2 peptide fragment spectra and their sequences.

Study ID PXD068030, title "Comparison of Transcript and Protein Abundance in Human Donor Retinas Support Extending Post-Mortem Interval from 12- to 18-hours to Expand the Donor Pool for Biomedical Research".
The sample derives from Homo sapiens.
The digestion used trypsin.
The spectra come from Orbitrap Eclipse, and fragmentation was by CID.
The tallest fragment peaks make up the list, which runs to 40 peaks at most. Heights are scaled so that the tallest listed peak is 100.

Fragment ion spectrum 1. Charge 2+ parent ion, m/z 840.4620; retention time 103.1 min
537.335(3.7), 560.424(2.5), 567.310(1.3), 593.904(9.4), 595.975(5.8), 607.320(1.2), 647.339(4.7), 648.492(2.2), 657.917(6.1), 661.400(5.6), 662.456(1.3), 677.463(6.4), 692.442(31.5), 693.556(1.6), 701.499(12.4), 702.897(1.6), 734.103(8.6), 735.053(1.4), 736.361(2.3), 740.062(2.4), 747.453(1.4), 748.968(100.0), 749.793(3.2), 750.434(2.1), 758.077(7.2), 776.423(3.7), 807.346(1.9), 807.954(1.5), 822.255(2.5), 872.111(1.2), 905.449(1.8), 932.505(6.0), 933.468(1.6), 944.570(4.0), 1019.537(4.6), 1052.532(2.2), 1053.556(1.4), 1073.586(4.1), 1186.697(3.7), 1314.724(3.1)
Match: [+304.2071]-DGALSPVELQSLF
Chance of being right: 90%
Ions assigned:
- 661.400: b4
- 736.361: y6
- 932.505: y8
- 944.570: b7
- 1019.537: y9
- 1073.586: b8
- 1186.697: b9
- 1314.724: b10

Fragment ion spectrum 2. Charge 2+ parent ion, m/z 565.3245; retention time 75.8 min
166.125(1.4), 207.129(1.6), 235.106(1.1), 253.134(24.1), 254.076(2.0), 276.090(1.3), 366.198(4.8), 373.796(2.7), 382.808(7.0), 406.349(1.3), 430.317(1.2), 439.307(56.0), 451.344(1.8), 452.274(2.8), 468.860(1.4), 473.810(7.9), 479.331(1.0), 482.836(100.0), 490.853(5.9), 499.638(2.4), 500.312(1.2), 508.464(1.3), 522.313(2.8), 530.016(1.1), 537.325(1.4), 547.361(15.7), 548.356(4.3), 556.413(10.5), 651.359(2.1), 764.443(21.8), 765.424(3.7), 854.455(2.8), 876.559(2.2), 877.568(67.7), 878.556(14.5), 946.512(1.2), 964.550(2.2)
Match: [+304.2071]-TSGTLISF
Chance of being right: 85%
Other candidates: other (15%)
Ions assigned:
- 235.106: y2-H2O
- 366.198: y3
- 522.313: a3
- 651.359: b4
- 764.443: b5
- 964.550: b7